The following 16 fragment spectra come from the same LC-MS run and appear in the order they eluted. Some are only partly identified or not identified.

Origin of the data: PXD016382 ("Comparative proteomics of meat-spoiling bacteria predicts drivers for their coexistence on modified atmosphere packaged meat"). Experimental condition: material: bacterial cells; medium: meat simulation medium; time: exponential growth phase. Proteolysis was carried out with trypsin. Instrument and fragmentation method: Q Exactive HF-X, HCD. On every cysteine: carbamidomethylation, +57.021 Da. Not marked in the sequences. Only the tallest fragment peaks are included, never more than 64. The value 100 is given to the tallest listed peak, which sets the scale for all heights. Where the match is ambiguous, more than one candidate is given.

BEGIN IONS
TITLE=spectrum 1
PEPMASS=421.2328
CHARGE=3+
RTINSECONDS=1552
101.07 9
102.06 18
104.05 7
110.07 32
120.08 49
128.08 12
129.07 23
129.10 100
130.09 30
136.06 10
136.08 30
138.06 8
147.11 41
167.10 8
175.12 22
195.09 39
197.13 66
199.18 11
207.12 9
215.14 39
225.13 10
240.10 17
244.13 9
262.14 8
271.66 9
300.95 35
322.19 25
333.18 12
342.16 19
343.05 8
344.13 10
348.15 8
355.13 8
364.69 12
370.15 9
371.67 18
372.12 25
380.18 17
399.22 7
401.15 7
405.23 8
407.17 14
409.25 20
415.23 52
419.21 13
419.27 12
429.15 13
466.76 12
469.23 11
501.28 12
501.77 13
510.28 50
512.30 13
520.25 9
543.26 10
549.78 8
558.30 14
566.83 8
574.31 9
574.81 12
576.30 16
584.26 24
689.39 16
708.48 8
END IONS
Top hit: ELSDKIDKADK (prob. 99%)
Elemental formula: C53H92N14O21; Monoisotopic mass: 1260.6561 Da; Intensity explained: 41%; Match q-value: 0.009; Measured neutral mass: 1260.677 Da; Order taken from the database: D7-K8
What each peak is: a1 = 102.06 | y1-H2O = 129.10 | y1-NH3 = 130.09 | y1 = 147.11 | y3(2+) = 167.10 | a2 = 215.14 | b2-H2O = 225.13 | y2-H2O = 244.13 | y2 = 262.14 | y3 = 333.18 | y7(2+) = 409.25 | parent-H2O(3+) = 415.23 | y8(2+) = 466.76 | y9-H2O(2+) = 501.28 | y9-H2O(2+)+i = 501.77 | y9(2+) = 510.28 | b10-NH3(2+) = 549.78 | y5-H2O = 558.30 | y10(2+) = 566.83 | y5 = 576.30 | y6 = 689.39

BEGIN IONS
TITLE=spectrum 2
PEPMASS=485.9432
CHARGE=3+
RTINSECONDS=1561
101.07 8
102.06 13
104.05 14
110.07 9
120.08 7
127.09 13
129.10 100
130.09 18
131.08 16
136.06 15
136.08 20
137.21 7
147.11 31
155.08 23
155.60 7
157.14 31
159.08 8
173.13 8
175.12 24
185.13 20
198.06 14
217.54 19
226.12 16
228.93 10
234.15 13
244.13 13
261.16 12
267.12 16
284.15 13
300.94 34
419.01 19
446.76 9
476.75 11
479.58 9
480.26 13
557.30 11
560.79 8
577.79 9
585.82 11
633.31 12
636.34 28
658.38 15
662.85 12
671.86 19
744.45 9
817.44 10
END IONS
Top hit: IATGSGRPVQEVNK (prob. 90%)
Elemental formula: C61H106N20O21; Monoisotopic mass: 1454.7841 Da; Intensity explained: 47%; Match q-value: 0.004; Protein: Signal recognition particle protein (ffh, A0A1D2K7G6); Measured neutral mass: 1454.808 Da; Order taken from the database: S5-V12
What each peak is: immonium Q = 101.07 | immonium E = 102.06 | y1-H2O = 129.10 | y1-NH3 = 130.09 | y2(2+) = 131.08 | y1 = 147.11 | a2 = 157.14 | b2 = 185.13 | y2-NH3 = 244.13 | y2 = 261.16 | parent-NH3(3+) = 480.26 | y10(2+) = 557.30 | y11(2+) = 585.82 | y12(2+) = 636.34 | y13-H2O(2+) = 662.85 | y13(2+) = 671.86

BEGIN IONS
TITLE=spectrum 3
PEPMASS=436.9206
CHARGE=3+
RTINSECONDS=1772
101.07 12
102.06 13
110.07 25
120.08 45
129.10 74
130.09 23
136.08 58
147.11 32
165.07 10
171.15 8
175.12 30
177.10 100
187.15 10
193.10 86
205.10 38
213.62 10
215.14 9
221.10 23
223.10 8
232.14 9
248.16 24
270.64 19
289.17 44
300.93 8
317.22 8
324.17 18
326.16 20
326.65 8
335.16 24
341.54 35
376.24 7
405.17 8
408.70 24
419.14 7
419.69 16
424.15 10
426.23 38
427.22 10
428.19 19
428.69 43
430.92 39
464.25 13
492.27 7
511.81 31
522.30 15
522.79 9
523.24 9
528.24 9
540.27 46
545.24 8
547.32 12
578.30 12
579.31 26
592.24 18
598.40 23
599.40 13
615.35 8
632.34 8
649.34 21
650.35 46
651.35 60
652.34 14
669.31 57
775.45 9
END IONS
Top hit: QSAPVRPPVETK (prob. 90%)
Elemental formula: C57H97N17O18; Monoisotopic mass: 1307.7197 Da; Intensity explained: 13%; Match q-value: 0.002; Protein: Uncharacterized protein (BTBSAS_230007, A0A1D2JWS9); Measured neutral mass: 1307.740 Da; Order taken from the database: Q1-S2, P4-E10
What each peak is: a1 = 101.07 | immonium E = 102.06 | y1-NH3 = 130.09 | y1 = 147.11 | y2 = 248.16 | parent-H2O(3+) = 430.92 | y9(2+) = 511.81 | b10-H2O(2+) = 522.30 | y10(2+) = 547.32

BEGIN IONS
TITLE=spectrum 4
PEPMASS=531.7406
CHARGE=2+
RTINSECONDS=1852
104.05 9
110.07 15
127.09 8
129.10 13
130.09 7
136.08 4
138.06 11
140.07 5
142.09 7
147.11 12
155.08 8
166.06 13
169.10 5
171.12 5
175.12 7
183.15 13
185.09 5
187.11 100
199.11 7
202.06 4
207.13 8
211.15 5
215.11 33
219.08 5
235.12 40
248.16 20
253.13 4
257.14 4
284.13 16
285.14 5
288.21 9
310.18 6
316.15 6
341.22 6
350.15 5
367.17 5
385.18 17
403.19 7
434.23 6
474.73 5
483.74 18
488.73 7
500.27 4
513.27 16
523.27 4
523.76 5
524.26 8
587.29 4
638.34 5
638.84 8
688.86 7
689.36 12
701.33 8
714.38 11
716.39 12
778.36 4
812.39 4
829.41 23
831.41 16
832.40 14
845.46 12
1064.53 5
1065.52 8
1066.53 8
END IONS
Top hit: ETMNNYYK (prob. 90%)
Elemental formula: C46H67N11O16S; Monoisotopic mass: 1061.4488 Da; Intensity explained: 7%; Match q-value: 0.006; Measured neutral mass: 1061.467 Da; Order taken from the database: E1-M3, N5-Y6
What each peak is: immonium M = 104.05 | y1-NH3 = 130.09 | immonium Y = 136.08 | y1 = 147.11 | y2 = 310.18 | y4 = 587.29 | y5 = 701.33

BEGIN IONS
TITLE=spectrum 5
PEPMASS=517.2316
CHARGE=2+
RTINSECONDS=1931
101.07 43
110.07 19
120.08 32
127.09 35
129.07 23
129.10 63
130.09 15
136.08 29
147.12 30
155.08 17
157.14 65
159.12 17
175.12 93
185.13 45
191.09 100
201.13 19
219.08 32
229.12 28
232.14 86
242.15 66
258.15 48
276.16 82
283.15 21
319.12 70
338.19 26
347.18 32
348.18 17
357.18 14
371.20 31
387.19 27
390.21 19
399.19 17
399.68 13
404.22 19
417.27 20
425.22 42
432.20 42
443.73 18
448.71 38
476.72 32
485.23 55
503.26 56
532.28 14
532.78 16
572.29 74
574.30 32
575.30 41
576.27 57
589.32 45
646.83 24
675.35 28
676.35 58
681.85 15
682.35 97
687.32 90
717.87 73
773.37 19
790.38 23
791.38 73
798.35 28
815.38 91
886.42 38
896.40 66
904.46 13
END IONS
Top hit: M[+15.9949]AQDFSYR (prob. 99%)
Elemental formula: C44H64N12O15S; Monoisotopic mass: 1032.4335 Da; Intensity explained: 32%; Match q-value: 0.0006; Protein: DNA gyrase subunit A (gyrA, A0A2X0Q2P5); Measured neutral mass: 1032.449 Da; Order taken from the database: none
What each peak is: immonium Q = 101.07 | immonium F = 120.08 | immonium Y = 136.08 | b2-CH4SO = 155.08 | y1 = 175.12 | a2 = 191.09 | b2 = 219.08 | b3-CH4SO = 283.15 | y2 = 338.19 | y6-H2O(2+) = 399.19 | y6-NH3(2+) = 399.68 | y3 = 425.22 | parent-CH4SO(2+) = 485.23 | y4 = 572.29 | y5 = 687.32 | y6-NH3 = 798.35 | y6 = 815.38 | y7 = 886.42
Probable co-eluting peptide: GALDTAGVDGR, 2+, precursor 516.27. Ions: b2 = 129.07 | y2 = 232.14 | b3 = 242.15 | b4 = 357.18 | y5 = 503.26 | y6 = 574.30 | y7 = 675.35 | y8 = 790.38

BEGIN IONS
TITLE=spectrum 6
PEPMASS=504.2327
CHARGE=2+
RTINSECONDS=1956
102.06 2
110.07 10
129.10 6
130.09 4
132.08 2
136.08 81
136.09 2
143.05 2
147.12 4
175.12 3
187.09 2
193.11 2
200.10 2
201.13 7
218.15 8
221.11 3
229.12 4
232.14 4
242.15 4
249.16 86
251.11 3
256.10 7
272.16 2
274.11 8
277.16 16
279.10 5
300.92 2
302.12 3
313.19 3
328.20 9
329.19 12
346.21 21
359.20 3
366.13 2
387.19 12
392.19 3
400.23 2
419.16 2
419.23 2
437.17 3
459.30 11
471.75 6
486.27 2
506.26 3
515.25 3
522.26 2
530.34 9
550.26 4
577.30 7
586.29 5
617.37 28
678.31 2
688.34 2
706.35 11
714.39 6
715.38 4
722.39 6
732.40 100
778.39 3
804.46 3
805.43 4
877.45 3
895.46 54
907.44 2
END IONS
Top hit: DWEATTER (prob. 90%)
Elemental formula: C42H62N12O17; Monoisotopic mass: 1006.4356 Da; Intensity explained: 5%; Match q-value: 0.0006; Measured neutral mass: 1006.451 Da; Order taken from the database: D1-W2, T5-E7
What each peak is: immonium E = 102.06 | y1 = 175.12 | b2 = 302.12 | y4 = 506.26 | y5 = 577.30 | y6-H2O = 688.34 | y6 = 706.35

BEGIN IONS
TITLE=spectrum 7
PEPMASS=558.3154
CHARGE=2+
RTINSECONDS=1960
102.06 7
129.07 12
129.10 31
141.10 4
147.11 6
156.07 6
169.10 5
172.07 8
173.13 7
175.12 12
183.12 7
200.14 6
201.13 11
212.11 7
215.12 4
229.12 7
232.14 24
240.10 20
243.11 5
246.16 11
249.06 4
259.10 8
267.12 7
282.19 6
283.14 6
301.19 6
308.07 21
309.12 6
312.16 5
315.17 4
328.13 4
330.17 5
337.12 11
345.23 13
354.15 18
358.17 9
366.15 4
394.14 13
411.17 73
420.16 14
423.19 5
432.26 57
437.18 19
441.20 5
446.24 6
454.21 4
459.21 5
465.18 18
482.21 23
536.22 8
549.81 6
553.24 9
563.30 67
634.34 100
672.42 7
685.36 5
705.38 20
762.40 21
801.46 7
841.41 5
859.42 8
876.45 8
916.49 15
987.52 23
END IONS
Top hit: KADELIAEAR (prob. 90%)
Elemental formula: C47H82N14O17; Monoisotopic mass: 1114.5982 Da; Intensity explained: 12%; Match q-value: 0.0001; Protein: 2'3' and 3'5' cyclic nucleotide monophosphates phosphodiesterase involved in biofilm formation (pdeB, A0A1D2KHD5); Measured neutral mass: 1114.616 Da; Order taken from the database: A7-E8
What each peak is: immonium E = 102.06 | y1 = 175.12 | b2-NH3 = 183.12 | b2 = 200.14 | y2 = 246.16 | b3 = 315.17 | y4 = 446.24 | y6 = 672.42 | y7 = 801.46 | y8 = 916.49 | y9 = 987.52

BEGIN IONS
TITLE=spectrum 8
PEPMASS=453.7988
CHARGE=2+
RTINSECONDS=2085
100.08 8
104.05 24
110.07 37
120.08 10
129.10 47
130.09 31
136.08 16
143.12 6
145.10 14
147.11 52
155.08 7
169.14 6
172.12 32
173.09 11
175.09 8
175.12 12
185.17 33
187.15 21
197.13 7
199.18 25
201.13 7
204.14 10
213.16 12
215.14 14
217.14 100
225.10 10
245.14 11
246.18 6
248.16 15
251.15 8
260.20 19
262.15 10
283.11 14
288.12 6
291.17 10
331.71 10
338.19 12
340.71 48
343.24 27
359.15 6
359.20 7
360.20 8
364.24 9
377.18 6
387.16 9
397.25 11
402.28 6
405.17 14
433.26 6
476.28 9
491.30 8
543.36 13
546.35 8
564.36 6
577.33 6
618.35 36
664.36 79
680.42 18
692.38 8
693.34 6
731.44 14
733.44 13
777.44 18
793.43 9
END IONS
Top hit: LLHSIPVK (prob. 99%)
Elemental formula: C43H75N11O10; Monoisotopic mass: 905.5698 Da; Intensity explained: 34%; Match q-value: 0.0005; Protein: Mannose-6-phosphate isomerase (manA, A0A1D2LZA3); Measured neutral mass: 905.583 Da; Order taken from the database: S4-I5
What each peak is: immonium H = 110.07 | y1-H2O = 129.10 | y1-NH3 = 130.09 | y1 = 147.11 | a2 = 199.18 | y2 = 246.18 | y6-H2O(2+) = 331.71 | int LHS = 338.19 | y6(2+) = 340.71 | y3 = 343.24 | b3 = 364.24 | y7(2+) = 397.25 | b4-H2O = 433.26 | y5 = 543.36 | b5-H2O = 546.35 | b5 = 564.36 | y6 = 680.42

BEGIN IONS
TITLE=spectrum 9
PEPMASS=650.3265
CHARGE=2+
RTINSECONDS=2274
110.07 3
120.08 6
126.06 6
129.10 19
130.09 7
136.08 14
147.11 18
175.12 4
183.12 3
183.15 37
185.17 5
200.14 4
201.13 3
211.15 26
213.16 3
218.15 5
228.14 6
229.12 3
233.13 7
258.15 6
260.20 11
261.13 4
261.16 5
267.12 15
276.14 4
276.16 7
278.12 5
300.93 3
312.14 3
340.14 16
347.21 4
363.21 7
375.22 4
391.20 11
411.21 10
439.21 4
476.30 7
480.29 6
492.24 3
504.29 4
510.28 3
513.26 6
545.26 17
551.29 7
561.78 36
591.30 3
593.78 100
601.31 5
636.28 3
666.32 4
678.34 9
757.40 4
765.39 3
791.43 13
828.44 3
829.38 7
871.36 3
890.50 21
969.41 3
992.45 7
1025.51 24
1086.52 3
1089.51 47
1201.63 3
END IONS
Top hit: IPPYYDSM[+15.9949]VAK (prob. 99%)
Elemental formula: C60H90N12O18S; Monoisotopic mass: 1298.6217 Da; Intensity explained: 62%; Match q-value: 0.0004; Protein: Biotin carboxylase (accC, A0A2X0Q9Z0); Measured neutral mass: 1298.638 Da; Order taken from the database: S7-V9
What each peak is: y1-H2O = 129.10 | y1-NH3 = 130.09 | immonium Y = 136.08 | y1 = 147.11 | a2 = 183.15 | y2-H2O = 200.14 | y2-NH3 = 201.13 | b2 = 211.15 | y2 = 218.15 | int PY-CO = 233.13 | int PY = 261.13 | y9-CH4SO(2+) = 513.26 | y9(2+) = 545.26 | y5 = 551.29 | y10-CH4SO(2+) = 561.78 | y10(2+) = 593.78 | int PPYYD = 636.28 | y6 = 666.32 | y7 = 829.38 | y8 = 992.45 | y9-CH4SO = 1025.51 | y9 = 1089.51

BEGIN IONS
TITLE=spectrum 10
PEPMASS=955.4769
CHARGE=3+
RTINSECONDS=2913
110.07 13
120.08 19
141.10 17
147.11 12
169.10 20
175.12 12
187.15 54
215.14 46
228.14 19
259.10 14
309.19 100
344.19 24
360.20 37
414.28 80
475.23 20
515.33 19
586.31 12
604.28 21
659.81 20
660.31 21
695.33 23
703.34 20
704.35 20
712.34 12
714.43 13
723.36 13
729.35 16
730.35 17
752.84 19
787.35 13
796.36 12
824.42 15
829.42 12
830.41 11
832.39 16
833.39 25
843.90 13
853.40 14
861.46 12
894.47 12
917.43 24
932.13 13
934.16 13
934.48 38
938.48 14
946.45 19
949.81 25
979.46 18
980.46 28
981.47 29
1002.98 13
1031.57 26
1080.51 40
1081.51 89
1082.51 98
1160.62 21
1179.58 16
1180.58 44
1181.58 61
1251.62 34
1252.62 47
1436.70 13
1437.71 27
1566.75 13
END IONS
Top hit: APFGGGVHTPEMHADSLEGLM[+15.9949]AQTPGLK (prob. 90%)
Elemental formula: C124H194N34O40S2; Monoisotopic mass: 2863.3633 Da; Intensity explained: 30%; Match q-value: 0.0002; Protein: Alpha-ketoacid dehydrogenase subunit beta (pdhB, A0A1D2LSI4); Measured neutral mass: 2863.409 Da; Order taken from the database: A1-P2, F3-V7, P10-H13, G19-L20, M21-Q23, P25-L27
What each peak is: immonium H = 110.07 | immonium F = 120.08 | a2 = 141.10 | y1 = 147.11 | b2 = 169.10 | y4 = 414.28 | y5 = 515.33 | b7 = 586.31 | b13(2+) = 659.81 | b13(2+)+i = 660.31 | b14(2+) = 695.33 | b8 = 723.36 | b15(2+) = 752.84 | b16-H2O(2+) = 787.35 | b16(2+) = 796.36 | b9 = 824.42 | b17-H2O(2+) = 843.90 | y8 = 861.46 | b18(2+) = 917.43 | parent-NH3(3+) = 949.81 | y10 = 1031.57 | y11 = 1160.62 | y22-H2O(2+) = 1180.58
Probable co-eluting peptide: TLEEGQAVTFEVEDGQR, 2+, precursor 954.47. Ions: y1 = 175.12 | b2 = 215.14 | b3 = 344.19 | y3 = 360.20 | y4 = 475.23 | y5 = 604.28 | y6 = 703.34 | b7 = 729.35 | y7 = 832.39 | y8 = 979.46 | y9 = 1080.51 | y10 = 1179.58

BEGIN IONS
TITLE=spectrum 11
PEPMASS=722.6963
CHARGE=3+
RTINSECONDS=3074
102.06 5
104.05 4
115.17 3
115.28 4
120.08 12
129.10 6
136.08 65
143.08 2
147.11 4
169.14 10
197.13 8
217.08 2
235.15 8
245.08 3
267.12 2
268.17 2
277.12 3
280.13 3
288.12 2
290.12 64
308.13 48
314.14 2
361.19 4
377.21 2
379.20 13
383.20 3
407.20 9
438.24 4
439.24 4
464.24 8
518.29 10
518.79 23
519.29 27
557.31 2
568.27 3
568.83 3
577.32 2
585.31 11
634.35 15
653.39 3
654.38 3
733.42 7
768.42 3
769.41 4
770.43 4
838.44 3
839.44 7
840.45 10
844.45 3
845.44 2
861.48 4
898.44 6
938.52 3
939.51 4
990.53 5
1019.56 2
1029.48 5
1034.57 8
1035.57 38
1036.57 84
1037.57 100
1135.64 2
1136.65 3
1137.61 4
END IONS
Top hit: KNDNIPSEMFEQVGISTEK (prob. 90%)
Elemental formula: C92H148N24O34S; Monoisotopic mass: 2165.0310 Da; Intensity explained: 14%; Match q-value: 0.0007; Protein: ABC transporter permease (oppC, A0A1D2KNP5); Measured neutral mass: 2165.067 Da; Order taken from the database: K1-I5, P6-E8, T17-E18
What each peak is: immonium E = 102.06 | immonium M = 104.05 | immonium F = 120.08 | y1-H2O = 129.10 | y1 = 147.11 | y3 = 377.21 | y4 = 464.24 | a5 = 557.31 | y5 = 577.32 | b5 = 585.31 | y6 = 634.35 | y7 = 733.42 | y8-NH3 = 844.45 | y8 = 861.48 | b8 = 898.44 | y9 = 990.53 | b9 = 1029.48

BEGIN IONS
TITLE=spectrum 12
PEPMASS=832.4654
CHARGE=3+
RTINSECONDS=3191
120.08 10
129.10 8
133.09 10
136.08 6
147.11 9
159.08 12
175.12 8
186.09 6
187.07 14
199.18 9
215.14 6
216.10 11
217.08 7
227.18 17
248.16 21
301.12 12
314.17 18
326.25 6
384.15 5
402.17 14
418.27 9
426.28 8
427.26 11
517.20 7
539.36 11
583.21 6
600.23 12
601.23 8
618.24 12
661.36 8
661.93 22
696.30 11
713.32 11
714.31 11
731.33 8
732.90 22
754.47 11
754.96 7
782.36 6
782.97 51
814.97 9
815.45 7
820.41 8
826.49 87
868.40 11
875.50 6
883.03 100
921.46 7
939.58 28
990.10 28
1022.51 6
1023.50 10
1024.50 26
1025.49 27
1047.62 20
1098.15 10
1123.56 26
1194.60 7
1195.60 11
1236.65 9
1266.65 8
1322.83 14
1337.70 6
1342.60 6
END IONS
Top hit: DANTDTILSGGQPATGRPVLLGITK (prob. 99%)
Elemental formula: C107H183N31O37; Monoisotopic mass: 2494.3391 Da; Intensity explained: 64%; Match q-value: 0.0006; Protein: DNA-directed RNA polymerase subunit beta' (rpoC, A0A1D2KGW4); Measured neutral mass: 2494.374 Da; Order taken from the database: D1-A2, G11-Q12, P13-L21, G22-I23
What each peak is: y1-H2O = 129.10 | y1 = 147.11 | a2 = 159.08 | int AN = 186.09 | b2 = 187.07 | int IL-CO = 199.18 | int TI = 215.14 | int NT = 216.10 | int TD = 217.08 | int IL = 227.18 | y2 = 248.16 | b3 = 301.12 | int VLL = 326.25 | b4-H2O = 384.15 | b4 = 402.17 | y4 = 418.27 | b5 = 517.20 | b6-H2O = 600.23 | b6 = 618.24 | y13(2+) = 661.93 | b7-H2O = 713.32 | b7-NH3 = 714.31 | b7 = 731.33 | y15(2+) = 754.47 | y16(2+) = 782.97 | y17(2+) = 826.49 | y18(2+) = 883.03 | y19(2+) = 939.58 | y20(2+) = 990.10 | y21(2+) = 1047.62 | y22(2+) = 1098.15 | y13 = 1322.83

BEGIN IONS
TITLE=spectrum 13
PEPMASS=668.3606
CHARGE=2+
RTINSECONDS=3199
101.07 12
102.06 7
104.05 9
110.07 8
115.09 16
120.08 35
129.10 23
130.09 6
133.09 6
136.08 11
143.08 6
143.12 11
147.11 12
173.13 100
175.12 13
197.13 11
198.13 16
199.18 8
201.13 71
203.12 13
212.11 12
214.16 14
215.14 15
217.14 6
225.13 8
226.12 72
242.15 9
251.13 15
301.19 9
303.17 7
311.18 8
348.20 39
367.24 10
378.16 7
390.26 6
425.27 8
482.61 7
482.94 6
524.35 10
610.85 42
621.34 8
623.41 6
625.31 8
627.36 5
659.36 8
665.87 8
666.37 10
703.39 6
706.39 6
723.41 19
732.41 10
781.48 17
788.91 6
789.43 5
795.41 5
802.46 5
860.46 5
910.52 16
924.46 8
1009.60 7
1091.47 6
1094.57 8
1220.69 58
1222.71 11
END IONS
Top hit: QLGIEAVSLM[+15.9949]MK (prob. 45%); or QLGIEAVSLMM[+15.9949]K (prob. 45%)
Protein: LacI family transcriptional regulator (BTBSAS_20211, A0A1D2KQB7); Measured neutral mass: 1334.707 Da
What each peak is (top candidate): a1 = 101.07 | immonium E = 102.06 | immonium M = 104.05 | y1-H2O = 129.10 | y1-NH3 = 130.09 | y1 = 147.11 | a2 = 214.16 | b2-NH3 = 225.13 | b2 = 242.15 | y5 = 625.31 | parent-H2O(2+) = 659.36 | y7 = 795.41 | y8-CH4SO = 860.46 | y8 = 924.46 | y10 = 1094.57

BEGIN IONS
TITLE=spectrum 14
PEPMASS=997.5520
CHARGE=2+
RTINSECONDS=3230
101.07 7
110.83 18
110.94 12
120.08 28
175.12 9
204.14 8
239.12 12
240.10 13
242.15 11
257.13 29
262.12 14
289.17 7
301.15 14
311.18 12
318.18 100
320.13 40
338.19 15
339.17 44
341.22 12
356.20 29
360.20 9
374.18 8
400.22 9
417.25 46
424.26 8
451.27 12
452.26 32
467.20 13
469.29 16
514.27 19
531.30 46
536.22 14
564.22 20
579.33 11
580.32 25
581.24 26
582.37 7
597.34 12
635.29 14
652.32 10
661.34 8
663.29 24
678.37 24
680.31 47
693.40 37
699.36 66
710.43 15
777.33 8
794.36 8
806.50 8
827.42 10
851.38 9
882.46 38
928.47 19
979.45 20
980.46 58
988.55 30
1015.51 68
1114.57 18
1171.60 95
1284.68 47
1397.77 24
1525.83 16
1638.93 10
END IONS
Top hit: QQVLQLLGVSTQPNQANR (prob. 90%)
Elemental formula: C84H144N28O28; Monoisotopic mass: 1993.0705 Da; Intensity explained: 51%; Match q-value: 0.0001; Measured neutral mass: 1993.089 Da; Order taken from the database: P13-Q15
What each peak is: a1 = 101.07 | y1 = 175.12 | b2-H2O = 239.12 | b2-NH3 = 240.10 | int LQ = 242.15 | b2 = 257.13 | y2 = 289.17 | b3-H2O = 338.19 | b3-NH3 = 339.17 | int QVL = 341.22 | b3 = 356.20 | y3 = 360.20 | b4-H2O = 451.27 | b4-NH3 = 452.26 | b4 = 469.29 | b5-H2O = 579.33 | b5-NH3 = 580.32 | b5 = 597.34 | b6-NH3 = 693.40 | y6 = 699.36 | b6 = 710.43 | b7-NH3 = 806.50 | y7 = 827.42 | y8 = 928.47 | parent-H2O(2+) = 988.55 | y9 = 1015.51 | y10 = 1114.57 | y11 = 1171.60 | y12 = 1284.68 | y13 = 1397.77 | y14 = 1525.83 | y15 = 1638.93

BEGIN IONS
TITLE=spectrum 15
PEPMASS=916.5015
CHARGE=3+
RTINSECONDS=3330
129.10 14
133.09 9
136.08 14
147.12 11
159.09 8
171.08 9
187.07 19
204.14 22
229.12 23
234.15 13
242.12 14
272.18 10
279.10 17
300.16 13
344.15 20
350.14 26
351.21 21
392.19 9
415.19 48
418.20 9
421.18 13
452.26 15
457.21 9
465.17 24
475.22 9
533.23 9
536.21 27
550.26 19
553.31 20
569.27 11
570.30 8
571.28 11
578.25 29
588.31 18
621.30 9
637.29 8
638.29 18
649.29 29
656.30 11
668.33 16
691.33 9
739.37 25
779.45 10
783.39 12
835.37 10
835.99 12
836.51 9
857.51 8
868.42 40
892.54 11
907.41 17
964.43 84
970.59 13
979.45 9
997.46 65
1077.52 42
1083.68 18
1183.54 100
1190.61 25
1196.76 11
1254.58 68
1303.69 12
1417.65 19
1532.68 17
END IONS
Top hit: TSATNIADKKPFAVLLLGTDNDLDSK (prob. 90%)
Elemental formula: C120H199N31O42; Monoisotopic mass: 2746.4389 Da; Intensity explained: 28%; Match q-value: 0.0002; Measured neutral mass: 2746.483 Da; Order taken from the database: T1-N5, A7-V14, T19-D20, N21-D24
What each peak is: y1-H2O = 129.10 | y1 = 147.12 | b2-H2O = 171.08 | y2 = 234.15 | b3-H2O = 242.12 | int DLD = 344.15 | b5-H2O = 457.21 | b5 = 475.22 | b6-H2O = 570.30 | b6-NH3 = 571.28 | b6 = 588.31 | y6 = 691.33 | b15(2+) = 779.45 | b16(2+) = 835.99 | b17(2+) = 892.54 | y8 = 907.41 | y9 = 964.43 | y10 = 1077.52 | y11 = 1190.61 | y12 = 1303.69
Probable co-eluting peptide: ADIDYAWEEADTTFGK, 2+, precursor 916.42. Ions: b2 = 187.07 | y2 = 204.14 | b3 = 300.16 | y3 = 351.21 | b4 = 415.19 | y4 = 452.26 | y5 = 553.31 | b5 = 578.25 | b6 = 649.29 | y6 = 668.33 | y7 = 739.37 | b7 = 835.37 | y8 = 868.42 | y9 = 997.46 | y10 = 1183.54 | y11 = 1254.58 | y12 = 1417.65 | y13 = 1532.68

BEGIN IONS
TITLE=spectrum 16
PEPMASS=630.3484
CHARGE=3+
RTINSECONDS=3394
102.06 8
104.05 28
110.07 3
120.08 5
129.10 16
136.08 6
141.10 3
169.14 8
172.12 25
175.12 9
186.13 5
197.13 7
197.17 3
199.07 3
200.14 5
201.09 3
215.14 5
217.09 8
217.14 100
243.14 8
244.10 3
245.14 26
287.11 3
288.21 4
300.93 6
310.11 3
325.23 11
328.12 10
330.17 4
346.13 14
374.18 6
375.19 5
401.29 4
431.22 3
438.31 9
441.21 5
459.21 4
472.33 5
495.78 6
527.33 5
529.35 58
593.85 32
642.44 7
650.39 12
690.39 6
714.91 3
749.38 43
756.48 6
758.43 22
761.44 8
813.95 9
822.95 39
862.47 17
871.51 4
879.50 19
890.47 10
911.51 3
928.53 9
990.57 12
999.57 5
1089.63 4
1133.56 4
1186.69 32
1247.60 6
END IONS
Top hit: MLESELPVKLPQWYR (prob. 99%)
Elemental formula: C88H137N21O23S; Monoisotopic mass: 1887.9917 Da; Intensity explained: 68%; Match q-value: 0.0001; Protein: Knr4/Smi1-like domain-containing protein (BTBSAS_20218, A0A1D2L6H6); Measured neutral mass: 1888.023 Da; Order taken from the database: P11-Y14
What each peak is: immonium E = 102.06 | immonium M = 104.05 | immonium Y = 136.08 | int PV-CO = 169.14 | y1 = 175.12 | int PV = 197.13 | int LE-CO = 215.14 | a2 = 217.14 | int LE = 243.14 | b2 = 245.14 | int PVK = 325.23 | int ESE-H2O = 328.12 | int LES = 330.17 | int ESE = 346.13 | b3 = 374.18 | y5(2+) = 375.19 | int LPVK = 438.31 | int LESE = 459.21 | y7(2+) = 495.78 | y9(2+) = 593.85 | y10(2+) = 650.39 | y11(2+) = 714.91 | y5 = 749.38 | y12(2+) = 758.43 | y13-H2O(2+) = 813.95 | y13(2+) = 822.95 | y6 = 862.47 | y14(2+) = 879.50 | y7 = 990.57 | y8 = 1089.63 | y9 = 1186.69